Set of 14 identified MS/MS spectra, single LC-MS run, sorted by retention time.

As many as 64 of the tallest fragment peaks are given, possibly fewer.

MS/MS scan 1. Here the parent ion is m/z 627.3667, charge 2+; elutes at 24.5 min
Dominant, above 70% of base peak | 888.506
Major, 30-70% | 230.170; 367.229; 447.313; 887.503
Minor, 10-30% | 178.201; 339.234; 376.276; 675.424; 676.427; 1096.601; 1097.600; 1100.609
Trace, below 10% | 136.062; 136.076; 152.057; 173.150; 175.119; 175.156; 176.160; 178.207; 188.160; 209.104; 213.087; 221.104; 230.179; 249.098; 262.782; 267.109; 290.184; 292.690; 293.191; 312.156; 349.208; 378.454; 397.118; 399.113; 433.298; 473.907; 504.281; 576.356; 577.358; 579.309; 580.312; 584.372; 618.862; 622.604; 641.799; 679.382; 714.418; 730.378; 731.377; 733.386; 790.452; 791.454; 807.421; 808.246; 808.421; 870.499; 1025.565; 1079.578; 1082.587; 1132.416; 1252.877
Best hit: [+229.1629]-HPDVEAK[+229.1629]
Match confidence: 99%
Fragment matches: 230.17 (intact tag), 312.16 (internal-PDV), 339.23 (a1), 367.23 (b1), 376.28 (y1), 447.31 (y2), 576.36 (y3), 579.31 (b3), 675.42 (y4), 790.45 (y5), 807.42 (b5), 887.50 (y6)

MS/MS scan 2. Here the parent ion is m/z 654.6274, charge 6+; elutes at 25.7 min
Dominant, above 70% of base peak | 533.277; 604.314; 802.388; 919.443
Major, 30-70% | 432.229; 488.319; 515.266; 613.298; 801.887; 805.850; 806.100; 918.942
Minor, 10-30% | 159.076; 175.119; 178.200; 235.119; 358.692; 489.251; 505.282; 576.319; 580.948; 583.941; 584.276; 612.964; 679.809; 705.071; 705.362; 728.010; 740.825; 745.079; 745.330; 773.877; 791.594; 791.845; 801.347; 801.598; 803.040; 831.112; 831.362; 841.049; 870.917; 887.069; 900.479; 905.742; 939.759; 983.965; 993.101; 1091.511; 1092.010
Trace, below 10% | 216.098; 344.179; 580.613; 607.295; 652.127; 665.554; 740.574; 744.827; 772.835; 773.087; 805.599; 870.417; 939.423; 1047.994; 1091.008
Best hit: [+229.1629]-SDTATGGEC[+57.0215]TGHDSHSQEPHGC[+57.0215]SNQRPAEDLTVR
Match confidence: 90%
Fragment matches: 159.08 (internal-TG), 175.12 (y1), 216.10 (internal-SQ), 235.12 (internal-PH), 432.23 (b2), 488.32 (y4), 505.28 (a3), 515.27 (b3-18), 533.28 (b3), 576.32 (a4), 580.61 (y15^3), 580.95 (y15^3+i), 604.31 (b4), 612.96 (y16^3), 613.30 (y16^3+i), 705.36 (b5), 801.89 (y14^2), 802.39 (y14^2+i), 870.42 (y15^2), 900.48 (y8), 918.94 (y16^2), 919.44 (y16^2+i), 1091.01 (y19^2), 1091.51 (y19^2+i), 1092.01 (y19^2+2i)

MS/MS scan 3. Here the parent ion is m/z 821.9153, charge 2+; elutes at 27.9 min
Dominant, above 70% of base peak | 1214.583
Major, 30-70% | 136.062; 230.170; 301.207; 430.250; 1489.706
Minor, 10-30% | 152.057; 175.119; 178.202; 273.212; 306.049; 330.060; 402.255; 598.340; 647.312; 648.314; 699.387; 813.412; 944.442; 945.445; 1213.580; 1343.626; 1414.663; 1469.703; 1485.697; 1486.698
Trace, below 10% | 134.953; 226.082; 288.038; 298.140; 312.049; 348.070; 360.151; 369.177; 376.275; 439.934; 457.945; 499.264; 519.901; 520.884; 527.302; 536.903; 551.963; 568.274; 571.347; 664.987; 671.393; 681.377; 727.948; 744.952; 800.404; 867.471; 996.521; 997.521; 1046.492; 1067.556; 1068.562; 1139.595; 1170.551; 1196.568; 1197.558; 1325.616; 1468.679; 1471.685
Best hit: [+229.1629]-AEPATPAEAAQSDR
Match confidence: 99%
Fragment matches: 175.12 (y1), 230.17 (intact tag), 273.21 (a1), 298.14 (internal-EPA), 301.21 (b1), 360.15 (y3-17), 369.18 (internal-PAEA), 402.26 (a2), 430.25 (b2), 527.30 (b3), 568.27 (internal-PAEAAQ), 598.34 (b4), 647.31 (y6), 671.39 (a5), 681.38 (b5-18), 699.39 (b5), 867.47 (b7), 944.44 (y9), 996.52 (b8), 1067.56 (b9), 1068.56 (b9+i), 1213.58 (y12)

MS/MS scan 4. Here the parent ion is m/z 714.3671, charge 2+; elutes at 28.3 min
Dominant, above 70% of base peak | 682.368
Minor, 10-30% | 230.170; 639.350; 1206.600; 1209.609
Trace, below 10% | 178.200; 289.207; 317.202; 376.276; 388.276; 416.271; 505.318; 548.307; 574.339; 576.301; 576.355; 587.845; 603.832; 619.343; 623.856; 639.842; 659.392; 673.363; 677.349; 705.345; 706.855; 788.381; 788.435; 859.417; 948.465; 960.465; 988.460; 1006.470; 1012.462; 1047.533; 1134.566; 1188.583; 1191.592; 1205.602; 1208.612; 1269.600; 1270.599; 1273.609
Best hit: [+229.1629]-SVC[+57.0215]EM[+15.9949]AEK[+229.1629]
Match confidence: 90%
Fragment matches: 230.17 (intact tag), 289.21 (a1), 317.20 (b1), 376.28 (y1), 388.28 (a2), 416.27 (b2), 505.32 (y2), 548.31 (a3), 576.30 (b3), 576.36 (y3), 659.39 (y4-64), 677.35 (a4), 682.37 (precursor-64^2), 705.35 (b4), 788.38 (b5-64), 788.44 (y5-64), 859.42 (b6-64), 948.47 (y6-64), 988.46 (b7-64), 1012.46 (y6), 1047.53 (y7-64)

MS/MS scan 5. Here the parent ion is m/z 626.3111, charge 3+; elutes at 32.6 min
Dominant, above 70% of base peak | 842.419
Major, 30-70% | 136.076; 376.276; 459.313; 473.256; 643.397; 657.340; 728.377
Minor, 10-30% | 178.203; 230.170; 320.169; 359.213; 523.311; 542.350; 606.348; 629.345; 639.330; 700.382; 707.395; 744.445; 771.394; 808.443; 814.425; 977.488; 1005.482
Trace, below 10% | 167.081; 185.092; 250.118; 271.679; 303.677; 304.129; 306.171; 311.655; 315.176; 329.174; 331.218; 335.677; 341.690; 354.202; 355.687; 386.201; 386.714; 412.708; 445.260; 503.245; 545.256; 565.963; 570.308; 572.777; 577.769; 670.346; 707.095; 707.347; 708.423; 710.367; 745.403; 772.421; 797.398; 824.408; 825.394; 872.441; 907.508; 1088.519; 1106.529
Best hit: [+229.1629]-ENPSANYTTM[+15.9949]M[+15.9949]K[+229.1629]
Match confidence: 99%
Fragment matches: 136.08 (imm. Y), 167.08 (internal-PS-18), 185.09 (internal-PS), 230.17 (intact tag), 303.68 (y3-64^2), 331.22 (a1), 335.68 (y3^2), 354.20 (y4-64^2), 359.21 (b1), 376.28 (y1), 386.20 (y4^2), 445.26 (a2), 459.31 (y2-64), 473.26 (b2), 523.31 (y2), 570.31 (b3), 606.35 (y3-64), 629.35 (a4), 639.33 (b4-18), 657.34 (b4), 670.35 (y3), 700.38 (a5), 707.40 (y4-64), 710.37 (b5-18), 728.38 (b5), 771.39 (y4), 808.44 (y5-64), 814.43 (a6), 824.41 (b6-18), 825.39 (b6-17), 842.42 (b6), 872.44 (y5), 977.49 (a7), 1005.48 (b7), 1088.52 (b8-18), 1106.53 (b8)

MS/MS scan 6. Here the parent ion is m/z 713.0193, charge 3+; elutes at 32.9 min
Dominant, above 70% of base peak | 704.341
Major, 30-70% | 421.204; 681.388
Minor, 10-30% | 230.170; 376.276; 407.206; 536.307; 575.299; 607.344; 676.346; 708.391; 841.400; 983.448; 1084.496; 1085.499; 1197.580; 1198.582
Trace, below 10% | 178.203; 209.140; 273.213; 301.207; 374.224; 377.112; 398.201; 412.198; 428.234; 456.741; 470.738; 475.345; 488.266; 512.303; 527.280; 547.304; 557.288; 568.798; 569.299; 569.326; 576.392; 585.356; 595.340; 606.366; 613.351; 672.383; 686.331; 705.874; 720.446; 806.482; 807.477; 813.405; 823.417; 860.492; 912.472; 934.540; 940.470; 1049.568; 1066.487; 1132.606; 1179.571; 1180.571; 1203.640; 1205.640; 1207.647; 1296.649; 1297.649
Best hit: [+229.1629]-GSGGSEHVLTC[+57.0215]DTAC[+57.0215]K[+229.1629]
Match confidence: 99%
Fragment matches: 230.17 (intact tag), 374.22 (b2), 376.28 (y1), 377.11 (internal-TC[+57.0215]D), 412.20 (b7-18^2), 421.20 (b7^2), 470.74 (b8^2), 488.27 (b4), 527.28 (b9^2), 536.31 (y2), 547.30 (a5), 557.29 (b5-18), 568.80 (b10-18^2), 569.30 (b10-18^2+i), 575.30 (b5), 607.34 (y3), 676.35 (a6), 686.33 (b6-18), 704.34 (b6), 708.39 (y4), 813.41 (a7), 823.42 (y5), 841.40 (b7), 912.47 (a8), 940.47 (b8), 983.45 (y6), 1066.49 (y7-18), 1084.50 (y7), 1085.50 (y7+i), 1179.57 (y8-18), 1180.57 (y8-18+i), 1197.58 (y8), 1198.58 (y8+i), 1296.65 (y9)

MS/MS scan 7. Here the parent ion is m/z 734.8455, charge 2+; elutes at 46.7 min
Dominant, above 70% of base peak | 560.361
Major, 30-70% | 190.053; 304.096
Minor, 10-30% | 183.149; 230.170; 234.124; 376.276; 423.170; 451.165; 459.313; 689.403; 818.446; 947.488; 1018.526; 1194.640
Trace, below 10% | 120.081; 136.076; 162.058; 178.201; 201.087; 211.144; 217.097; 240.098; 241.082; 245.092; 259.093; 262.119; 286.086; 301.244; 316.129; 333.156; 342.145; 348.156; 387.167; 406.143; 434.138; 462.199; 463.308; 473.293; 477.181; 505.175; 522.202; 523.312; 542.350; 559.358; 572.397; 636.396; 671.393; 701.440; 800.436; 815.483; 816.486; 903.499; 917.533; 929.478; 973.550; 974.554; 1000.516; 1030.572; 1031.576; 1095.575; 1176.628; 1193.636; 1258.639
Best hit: [+42.0106]-M[+15.9949]NFAEEEPSK[+229.1629]
Match confidence: 99%
Fragment matches: 120.08 (imm. F), 162.06 (a1), 190.05 (b1), 201.09 (internal-AE), 230.17 (intact tag), 234.12 (internal-NF-28), 240.10 (b2-64), 241.08 (internal-EE-18), 259.09 (internal-EE), 262.12 (internal-NF), 286.09 (b2-18), 304.10 (b2), 333.16 (internal-NFA), 348.16 (internal-FAE), 376.28 (y1), 387.17 (b3-64), 423.17 (a3), 434.14 (b3-17), 451.17 (b3), 462.20 (internal-NFAE), 463.31 (y2), 505.18 (b4-17), 522.20 (b4), 542.35 (y3-18), 560.36 (y3), 671.39 (y4-18), 689.40 (y4), 800.44 (y5-18), 818.45 (y5), 929.48 (y6-18), 947.49 (y6), 1000.52 (y7-18), 1018.53 (y7)

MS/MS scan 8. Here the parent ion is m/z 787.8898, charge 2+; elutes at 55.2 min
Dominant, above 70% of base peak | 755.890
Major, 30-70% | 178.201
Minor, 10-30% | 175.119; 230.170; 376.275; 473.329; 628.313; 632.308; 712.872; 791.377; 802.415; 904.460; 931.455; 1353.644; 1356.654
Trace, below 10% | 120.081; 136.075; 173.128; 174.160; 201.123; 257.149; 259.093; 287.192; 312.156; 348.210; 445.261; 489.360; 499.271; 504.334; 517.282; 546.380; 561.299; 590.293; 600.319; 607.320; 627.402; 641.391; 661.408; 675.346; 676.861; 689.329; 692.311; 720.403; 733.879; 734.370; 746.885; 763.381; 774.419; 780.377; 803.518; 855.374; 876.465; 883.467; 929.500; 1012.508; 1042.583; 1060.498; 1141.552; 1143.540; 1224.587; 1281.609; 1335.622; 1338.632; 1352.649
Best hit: [+229.1629]-GM[+15.9949]EEYIPSTFR
Match confidence: 90%
Fragment matches: 120.08 (imm. F), 136.08 (imm. Y), 175.12 (y1), 230.17 (intact tag), 287.19 (b1), 499.27 (b3-64), 590.29 (y5-17), 607.32 (y5), 628.31 (b4-64), 692.31 (b4), 720.40 (y6), 755.89 (precursor-64^2), 791.38 (b5-64), 855.37 (b5), 883.47 (y7), 904.46 (b6-64), 1012.51 (y8), 1141.55 (y9), 1224.59 (y10-64)

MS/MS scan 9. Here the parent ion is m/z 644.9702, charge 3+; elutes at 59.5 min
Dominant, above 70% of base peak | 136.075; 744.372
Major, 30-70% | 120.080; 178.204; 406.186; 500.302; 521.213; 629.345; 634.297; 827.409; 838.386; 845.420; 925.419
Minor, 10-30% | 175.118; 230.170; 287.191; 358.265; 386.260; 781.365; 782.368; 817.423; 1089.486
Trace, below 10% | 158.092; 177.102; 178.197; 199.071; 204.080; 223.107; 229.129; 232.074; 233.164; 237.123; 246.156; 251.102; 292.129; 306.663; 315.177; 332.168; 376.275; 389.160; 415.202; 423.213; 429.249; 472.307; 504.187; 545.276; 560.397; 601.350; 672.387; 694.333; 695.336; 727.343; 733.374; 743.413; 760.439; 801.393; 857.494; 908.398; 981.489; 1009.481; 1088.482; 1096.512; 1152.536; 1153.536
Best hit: [+229.1629]-GVNEDTYSGFLDC[+57.0215]AR
Match confidence: 99%
Fragment matches: 120.08 (imm. F), 136.08 (imm. Y), 158.09 (y1-17), 175.12 (y1), 204.08 (internal-C[+57.0215]A-28), 223.11 (internal-YS-28), 229.13 (y2-17), 230.17 (intact tag), 232.07 (internal-C[+57.0215]A), 246.16 (y2), 251.10 (internal-YS), 287.19 (b1), 292.13 (internal-SGF), 358.27 (a2), 386.26 (b2), 389.16 (y3-17), 406.19 (y3), 472.31 (a3), 500.30 (b3), 504.19 (y4-17), 521.21 (y4), 601.35 (a4), 629.35 (b4), 634.30 (y5), 727.34 (b5-17), 744.37 (b5), 781.37 (y6), 817.42 (a6), 827.41 (b6-18), 838.39 (y7), 845.42 (b6), 908.40 (y8-17), 925.42 (y8), 1088.48 (y9), 1152.54 (b9)

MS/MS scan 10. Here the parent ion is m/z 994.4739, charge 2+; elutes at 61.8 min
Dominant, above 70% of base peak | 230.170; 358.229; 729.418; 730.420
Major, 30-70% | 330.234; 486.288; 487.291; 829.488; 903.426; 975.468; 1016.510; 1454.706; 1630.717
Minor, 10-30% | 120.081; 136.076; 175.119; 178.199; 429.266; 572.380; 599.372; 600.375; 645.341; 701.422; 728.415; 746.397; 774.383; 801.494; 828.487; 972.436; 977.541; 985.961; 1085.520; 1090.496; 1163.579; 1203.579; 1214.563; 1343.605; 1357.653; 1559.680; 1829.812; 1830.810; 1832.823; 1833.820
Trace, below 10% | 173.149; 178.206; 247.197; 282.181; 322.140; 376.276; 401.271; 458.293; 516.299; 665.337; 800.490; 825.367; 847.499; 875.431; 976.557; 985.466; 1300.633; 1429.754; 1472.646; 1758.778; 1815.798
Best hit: [+229.1629]-QASEEELFC[+57.0215]SFQQR
Match confidence: 99%
Fragment matches: 120.08 (imm. F), 175.12 (y1), 230.17 (intact tag), 330.23 (a1), 358.23 (b1), 401.27 (a2), 429.27 (b2), 516.30 (b3), 645.34 (b4), 665.34 (y5), 774.38 (b5), 825.37 (y6), 875.43 (a6), 903.43 (b6), 972.44 (y7), 985.47 (precursor-18^2), 985.96 (precursor-17^2), 1016.51 (b7), 1085.52 (y8), 1163.58 (b8), 1214.56 (y9), 1343.61 (y10), 1472.65 (y11), 1559.68 (y12), 1630.72 (y13)

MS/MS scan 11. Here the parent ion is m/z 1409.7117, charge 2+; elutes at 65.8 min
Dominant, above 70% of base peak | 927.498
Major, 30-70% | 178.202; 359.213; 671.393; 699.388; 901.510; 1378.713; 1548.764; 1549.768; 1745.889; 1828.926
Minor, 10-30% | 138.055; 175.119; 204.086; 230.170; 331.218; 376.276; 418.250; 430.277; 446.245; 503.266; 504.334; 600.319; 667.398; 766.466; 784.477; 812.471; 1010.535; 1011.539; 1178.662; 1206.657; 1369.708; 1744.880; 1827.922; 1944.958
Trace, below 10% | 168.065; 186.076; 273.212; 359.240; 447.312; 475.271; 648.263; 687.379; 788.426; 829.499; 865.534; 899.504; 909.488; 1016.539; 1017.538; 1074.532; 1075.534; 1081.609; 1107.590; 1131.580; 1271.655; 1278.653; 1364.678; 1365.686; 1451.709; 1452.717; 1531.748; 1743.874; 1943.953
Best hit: [+229.1629]-ESGPVLDM[+15.9949]PVPSSFNDITQEAALR
Match confidence: 99%
Fragment matches: 175.12 (y1), 230.17 (intact tag), 331.22 (a1), 359.21 (b1), 359.24 (y3), 418.25 (a2), 430.28 (y4), 446.25 (b2), 475.27 (a3), 503.27 (b3), 600.32 (b4), 648.26 (internal-PSSFND), 671.39 (a5), 687.38 (y6), 699.39 (b5), 784.48 (a6), 788.43 (y7), 812.47 (b6), 899.50 (a7), 901.51 (y8), 909.49 (b7-18), 927.50 (b7), 1010.54 (b8-64), 1011.54 (b8-64+i), 1016.54 (y9), 1017.54 (y9+i), 1074.53 (b8), 1107.59 (b9-64), 1206.66 (b10-64), 1364.68 (y12), 1451.71 (y13), 1452.72 (y13+i), 1531.75 (y14-17), 1548.76 (y14), 1549.77 (y14+i), 1744.88 (y16), 1745.89 (y16+i), 1827.92 (y17-64)

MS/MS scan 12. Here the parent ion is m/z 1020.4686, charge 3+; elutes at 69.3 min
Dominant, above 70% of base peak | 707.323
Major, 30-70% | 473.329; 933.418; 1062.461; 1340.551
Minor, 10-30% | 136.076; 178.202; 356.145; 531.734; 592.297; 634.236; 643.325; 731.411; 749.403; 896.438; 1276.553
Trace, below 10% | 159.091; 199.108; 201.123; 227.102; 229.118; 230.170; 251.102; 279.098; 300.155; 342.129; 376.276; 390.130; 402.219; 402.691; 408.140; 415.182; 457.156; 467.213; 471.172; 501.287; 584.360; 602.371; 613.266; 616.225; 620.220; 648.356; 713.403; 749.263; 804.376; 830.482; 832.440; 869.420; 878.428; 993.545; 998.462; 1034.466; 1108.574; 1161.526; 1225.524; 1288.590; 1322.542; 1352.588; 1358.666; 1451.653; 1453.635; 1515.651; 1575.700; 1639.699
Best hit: [+229.1629]-GDVFTM[+15.9949]PEDDYWSYDYVEEPK[+229.1629]
Match confidence: 99%
Fragment matches: 136.08 (imm. Y), 159.09 (imm. W), 230.17 (intact tag), 342.13 (internal-PED), 356.15 (internal-EEP), 376.28 (y1), 402.22 (b2), 457.16 (internal-PEDD), 473.33 (y2), 501.29 (b3), 584.36 (y3-18), 602.37 (y3), 620.22 (internal-PEDDY), 648.36 (b4), 713.40 (y4-18), 731.41 (y4), 749.40 (b5), 830.48 (y5), 832.44 (b6-64), 878.43 (b6-18), 896.44 (b6), 993.55 (y6), 1108.57 (y7), 1288.59 (b10-64), 1352.59 (b10), 1358.67 (y9), 1451.65 (b11-64), 1515.65 (b11)

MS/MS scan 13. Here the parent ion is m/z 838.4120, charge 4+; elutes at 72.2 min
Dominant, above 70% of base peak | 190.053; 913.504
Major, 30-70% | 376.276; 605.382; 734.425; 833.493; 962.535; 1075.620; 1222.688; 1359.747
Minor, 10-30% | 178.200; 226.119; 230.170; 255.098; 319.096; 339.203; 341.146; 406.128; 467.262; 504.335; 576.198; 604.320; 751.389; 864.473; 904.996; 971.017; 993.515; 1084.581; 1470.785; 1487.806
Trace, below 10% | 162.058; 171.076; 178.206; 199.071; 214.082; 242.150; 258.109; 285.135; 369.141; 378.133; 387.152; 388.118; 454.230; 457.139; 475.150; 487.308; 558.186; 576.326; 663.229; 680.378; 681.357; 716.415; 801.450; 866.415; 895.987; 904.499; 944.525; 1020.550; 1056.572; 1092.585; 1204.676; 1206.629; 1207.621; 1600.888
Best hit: [+42.0106]-M[+15.9949]ESSTSSSGSALGAVDPQLQHFIEVETQK[+229.1629]
Match confidence: 99%
Fragment matches: 162.06 (a1), 190.05 (b1), 226.12 (internal-PQ), 230.17 (intact tag), 242.15 (internal-QL), 255.10 (b2-64), 285.14 (internal-HF), 319.10 (b2), 339.20 (internal-PQL), 341.15 (internal-DPQ), 376.28 (y1), 378.13 (a3), 388.12 (b3-18), 406.13 (b3), 454.23 (internal-DPQL), 467.26 (internal-PQLQ), 475.15 (b4-18), 487.31 (y2-17), 504.34 (y2), 576.20 (b5-18), 604.32 (internal-PQLQH), 605.38 (y3), 663.23 (b6-18), 680.38 (y9^2), 716.42 (y4-18), 734.43 (y4), 751.39 (internal-PQLQHF), 833.49 (y5), 904.50 (y13-18^2), 905.00 (y13-17^2), 913.50 (y13^2), 944.53 (y6-18), 962.54 (y6), 971.02 (y14^2), 1020.55 (y15^2), 1075.62 (y7), 1084.58 (y17^2), 1204.68 (y8-18), 1222.69 (y8), 1359.75 (y9), 1470.79 (y10-17), 1487.81 (y10), 1600.89 (y11)

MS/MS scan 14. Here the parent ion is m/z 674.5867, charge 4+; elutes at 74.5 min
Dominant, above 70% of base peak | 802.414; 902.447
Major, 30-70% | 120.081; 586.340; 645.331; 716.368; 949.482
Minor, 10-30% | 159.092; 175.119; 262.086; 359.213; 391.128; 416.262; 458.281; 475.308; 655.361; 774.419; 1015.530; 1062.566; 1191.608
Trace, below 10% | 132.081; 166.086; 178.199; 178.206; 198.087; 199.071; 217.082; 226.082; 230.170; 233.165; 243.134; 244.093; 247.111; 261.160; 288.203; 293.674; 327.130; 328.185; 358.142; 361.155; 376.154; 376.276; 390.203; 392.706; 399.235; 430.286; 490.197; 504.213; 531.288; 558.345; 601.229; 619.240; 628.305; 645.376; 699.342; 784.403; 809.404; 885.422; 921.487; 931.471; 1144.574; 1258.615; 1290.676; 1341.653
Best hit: [+229.1629]-EVQSEFIEVM[+15.9949]NEIWANDQIR
Match confidence: 99%
Fragment matches: 120.08 (imm. F), 159.09 (imm. W), 175.12 (y1), 199.07 (internal-SE-18), 217.08 (internal-SE), 226.08 (internal-NE-18), 230.17 (intact tag), 233.17 (internal-FI-28), 243.13 (internal-IE), 244.09 (internal-NE), 247.11 (internal-VM[+15.9949]), 261.16 (internal-FI), 262.09 (internal-M[+15.9949]N), 288.20 (y2), 358.14 (internal-EVM[+15.9949]-18), 359.21 (b1), 361.16 (internal-VM[+15.9949]N), 376.15 (internal-EVM[+15.9949]), 390.20 (internal-EFI), 391.13 (internal-M[+15.9949]NE), 399.24 (y3-17), 416.26 (y3), 430.29 (a2), 458.28 (b2), 490.20 (internal-EVM[+15.9949]N), 504.21 (internal-M[+15.9949]NEI), 531.29 (y4), 558.35 (a3), 586.34 (b3), 628.31 (y5-17), 645.33 (y5), 655.36 (b4-18), 699.34 (y6-17), 716.37 (y6), 774.42 (a5), 784.40 (b5-18), 802.41 (b5), 885.42 (y7-17), 902.45 (y7), 921.49 (a6), 931.47 (b6-18), 949.48 (b6), 1015.53 (y8), 1062.57 (b7), 1144.57 (y9), 1191.61 (b8), 1258.62 (y10), 1290.68 (b9), 1341.65 (y11-64)

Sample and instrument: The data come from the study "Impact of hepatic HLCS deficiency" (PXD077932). Sample species: Mus musculus. Sample details: run type: fraction series; material: liver; genotype: Hlcs floxed; time: 24 h fasted; tmt mix: eGFP-injected control and iCre-injected Hlcs liver knockout; fraction: 18. Digestion was done with trypsin. Setup: Orbitrap Fusion Lumos, HCD.